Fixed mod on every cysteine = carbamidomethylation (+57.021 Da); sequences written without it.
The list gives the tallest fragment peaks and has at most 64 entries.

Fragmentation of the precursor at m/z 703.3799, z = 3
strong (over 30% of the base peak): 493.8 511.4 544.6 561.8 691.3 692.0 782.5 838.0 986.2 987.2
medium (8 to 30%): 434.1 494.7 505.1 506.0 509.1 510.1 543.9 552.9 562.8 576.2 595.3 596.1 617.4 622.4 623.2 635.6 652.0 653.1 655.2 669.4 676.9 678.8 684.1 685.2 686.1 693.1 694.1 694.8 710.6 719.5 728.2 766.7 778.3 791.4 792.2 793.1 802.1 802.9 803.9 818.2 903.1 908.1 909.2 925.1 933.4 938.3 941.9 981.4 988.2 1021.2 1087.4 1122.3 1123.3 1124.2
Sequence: ELVNAPANVLTPEALAAEASK 90%
Modified residues: none
Molecular formula: C92H154N24O32
Intensity explained: 30%
Bond coverage: 7 of 20
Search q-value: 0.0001
Fragment annotation:
| m/z | ion |
|---|---|
| 434.1 | y4 |
| 493.8 | y10(2+) |
| 505.1 | y5 |
| 511.4 | b10(2+) |
| 544.6 | y11(2+) |
| 561.8 | b11(2+) |
| 576.2 | y6 |
| 710.6 | b14(2+) |
| 791.4 | b8-H2O or y16(2+) |
| 838.0 | b17(2+) |
| 938.3 | b19(2+) |

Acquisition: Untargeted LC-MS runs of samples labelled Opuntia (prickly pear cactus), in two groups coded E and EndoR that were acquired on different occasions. The protein sample was treated with trypsin for digestion. The fragmentation method was CID. Fragments were measured at unit resolution, so match them within 0.5 m/z.